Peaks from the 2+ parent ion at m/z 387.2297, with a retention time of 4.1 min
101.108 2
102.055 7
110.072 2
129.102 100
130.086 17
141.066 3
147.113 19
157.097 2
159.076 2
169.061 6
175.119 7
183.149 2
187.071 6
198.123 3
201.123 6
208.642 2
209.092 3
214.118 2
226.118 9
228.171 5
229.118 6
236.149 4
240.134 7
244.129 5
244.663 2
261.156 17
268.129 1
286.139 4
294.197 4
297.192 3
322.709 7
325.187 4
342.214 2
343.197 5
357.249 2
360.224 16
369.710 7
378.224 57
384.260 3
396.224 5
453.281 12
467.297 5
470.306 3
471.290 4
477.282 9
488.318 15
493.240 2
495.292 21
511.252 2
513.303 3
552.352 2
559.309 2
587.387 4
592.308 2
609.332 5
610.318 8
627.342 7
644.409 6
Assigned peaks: 129.10 = y1-H2O, 378.22 = parent-H2O²⁺, 495.29 = b5-H2O, 147.11 = y1, 130.09 = y1-NH3, 261.16 = y2, 360.22 = y3, 488.32 = y4, 610.32 = b6-NH3, 322.71 = y6²⁺, 627.34 = b6, 102.06 = a1, 187.07 = b2, 169.06 = b2-H2O, 644.41 = y6, 244.13 = y2-NH3, 228.17 = int. VK, 609.33 = b6-H2O, 396.22 = b4-H2O, 343.20 = y3-NH3, 471.29 = y4-NH3, 236.15 = y4-NH3²⁺, 286.14 = b3, 587.39 = y5, 294.20 = y5²⁺, 470.31 = y4-H2O, 384.26 = int. GVKV, 513.30 = b5, 244.66 = y4²⁺, 157.10 = int. GV, 342.21 = y3-H2O, 159.08 = a2, 101.11 = K immonium, 214.12 = int. VN, 268.13 = b3-H2O
Candidates:
1) EGVKVNK	0.99
Modifications: none
Elemental formula: C33H60N10O11
Monoisotopic mass: 772.4443 Da
Source protein: Succinate--CoA ligase [GDP-forming] subunit beta, mitochondrial (SUCLG2, Q96I99)
Protein positions: 133-139
Organism: Homo sapiens
Order not shown by the fragments: none

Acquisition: The sample was sourced from Homo sapiens. Experimental condition: material: right atrium biopsy; clinical group: mitral valve regurgitation; fraction: 6. Protein cleavage by trypsin. MS2 spectra: HCD, acquired on Q Exactive.